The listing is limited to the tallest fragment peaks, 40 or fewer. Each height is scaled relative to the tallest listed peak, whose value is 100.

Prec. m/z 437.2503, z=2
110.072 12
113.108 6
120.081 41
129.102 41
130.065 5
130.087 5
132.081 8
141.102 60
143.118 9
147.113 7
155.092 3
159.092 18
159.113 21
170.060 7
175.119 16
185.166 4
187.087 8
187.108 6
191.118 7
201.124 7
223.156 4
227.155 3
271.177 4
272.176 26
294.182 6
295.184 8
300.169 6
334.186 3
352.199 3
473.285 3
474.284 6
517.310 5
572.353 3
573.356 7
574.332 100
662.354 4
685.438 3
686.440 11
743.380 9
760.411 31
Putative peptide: IWGGTALR [0.99]
Modified residues: none; Elemental formula: C40H64N12O10; Theoretical neutral mass: 872.4868 Da; Error: -0.9 ppm; Cleavages seen: 4 of 7; Neutral mass: 872.486 Da; Order not shown by the fragments: G4-L7
Identified fragments:
110.072 12 ?
113.108 6 ?
120.081 41 ?
129.102 41 ?
130.065 5 ?
130.087 5 ?
132.081 8 ?
141.102 60 ?
143.118 9 ?
147.113 7 ?
155.092 3 ?
159.092 18 imm W
159.113 21 ?
170.060 7 ?
175.119 16 y1
185.166 4 ?
187.087 8 ?
187.108 6 ?
191.118 7 ?
201.124 7 ?
223.156 4 ?
227.155 3 ?
271.177 4 y2-NH3
272.176 26 a2
294.182 6 ?
295.184 8 ?
300.169 6 b2
334.186 3 ?
352.199 3 ?
473.285 3 ?
474.284 6 ?
517.310 5 y5
572.353 3 ?
573.356 7 ?
574.332 100 y6
662.354 4 ?
685.438 3 ?
686.440 11 ?
743.380 9 y7-NH3
760.411 31 y7

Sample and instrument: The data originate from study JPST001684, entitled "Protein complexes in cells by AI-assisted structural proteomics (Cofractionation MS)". The sample was obtained from Bacillus subtilis subsp. subtilis str. 168. The sample: strain: 168. Proteolytic enzyme: trypsin. The mass spectrometer used for acquisition was Q Exactive.